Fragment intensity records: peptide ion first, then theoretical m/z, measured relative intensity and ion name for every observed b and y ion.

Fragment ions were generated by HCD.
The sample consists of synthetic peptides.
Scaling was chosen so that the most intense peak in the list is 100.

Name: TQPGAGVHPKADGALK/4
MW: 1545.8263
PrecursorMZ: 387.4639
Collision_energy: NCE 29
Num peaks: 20
147.113 41 y(1)
230.114 53 b(2)
260.197 12 y(2)
351.711 3 y(7)^2
387.200 30 b(12)^3
388.255 19 y(4)
400.237 50 y(8)^2
423.217 7 b(9)^2
439.914 71 y(14)^3
467.581 2 b(15)^3
468.767 12 y(9)^2
503.282 6 y(5)
546.812 21 y(11)^2
574.320 22 y(6)
582.330 23 y(12)^2
610.841 100 y(13)^2
702.414 13 y(7)
799.467 47 y(8)
936.526 6 y(9)
1092.616 2 y(11)

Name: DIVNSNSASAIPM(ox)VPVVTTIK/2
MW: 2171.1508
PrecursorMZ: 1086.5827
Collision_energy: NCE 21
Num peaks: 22
361.245 2 y(3)
442.230 1 b(4)
462.292 5 y(4)
529.262 2 b(5)
561.361 2 y(5)
643.305 2 b(6)
730.337 4 b(7)
757.482 13 y(7)
801.374 5 b(8)
856.550 1 y(8)
888.406 3 b(9)
922.993 2 y(18)^2
959.443 10 b(10)
972.527 1 y(19)^2
1072.527 37 b(11)
1100.638 100 y(10)
1213.722 11 y(11)
1284.760 4 y(12)
1371.792 6 y(13)
1415.683 3 b(14)
1442.829 2 y(14)
1529.861 2 y(15)

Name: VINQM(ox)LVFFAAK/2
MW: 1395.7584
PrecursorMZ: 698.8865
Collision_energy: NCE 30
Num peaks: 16
147.113 56 y(1)
213.160 100 b(2)
218.150 30 y(2)
289.187 36 y(3)
327.203 24 b(3)
436.255 40 y(4)
455.261 10 b(4)
535.789 18 y(9)^2
583.324 78 y(5)
592.810 72 y(10)^2
649.352 30 y(11)^2
682.392 58 y(6)
795.476 66 y(7)
942.512 70 y(8)
1070.570 42 y(9)
1184.613 84 y(10)